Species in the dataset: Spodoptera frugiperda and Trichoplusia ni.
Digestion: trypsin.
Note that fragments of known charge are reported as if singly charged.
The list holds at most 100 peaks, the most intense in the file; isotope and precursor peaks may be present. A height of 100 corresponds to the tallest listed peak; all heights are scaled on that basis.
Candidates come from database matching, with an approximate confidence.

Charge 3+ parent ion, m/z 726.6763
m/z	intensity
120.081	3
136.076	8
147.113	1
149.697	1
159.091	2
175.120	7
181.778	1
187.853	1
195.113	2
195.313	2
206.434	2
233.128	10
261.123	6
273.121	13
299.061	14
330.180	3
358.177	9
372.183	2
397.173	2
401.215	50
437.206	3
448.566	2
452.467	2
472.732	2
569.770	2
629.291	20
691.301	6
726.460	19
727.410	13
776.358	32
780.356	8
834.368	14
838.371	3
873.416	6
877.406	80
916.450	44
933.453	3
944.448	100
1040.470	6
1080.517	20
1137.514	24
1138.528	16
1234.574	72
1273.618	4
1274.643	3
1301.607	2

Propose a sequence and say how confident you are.
1. IERDDFPAPPYPYTDPER - high

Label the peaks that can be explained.
120.08 = immonium F, 136.08 = immonium Y, 175.12 = y1, 195.11 = internal PP, 233.13 = internal PY-CO, 261.12 = internal PY, 358.18 = internal PPY, 401.22 = y3, 437.21 = b7++, 472.73 = b8++, 569.77 = b10++, 629.29 = b5, 776.36 = b6, 780.36 = y6, 873.42 = b7, 877.41 = y7, 916.45 = a8, 944.45 = b8, 1040.47 = y8, 1137.51 = y9, 1234.57 = y10, 1273.62 = a11, 1301.61 = b11

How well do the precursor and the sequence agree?
That is an error of +0.2 ppm, since the calculated m/z is 726.6761.

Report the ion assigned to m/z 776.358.
The ion b6 accounts for m/z 776.358: the first 6 residues (IERDDF), charge 1+.

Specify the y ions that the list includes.
y1, y3, y6, y7, y8, y9 and y10.

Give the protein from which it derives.
Actin-binding LIM protein 2 isoform X1 (LOC118270612, A0A9R0DVZ7, Spodoptera frugiperda), residues 508 to 525; it is shared, with other genes numbering 2.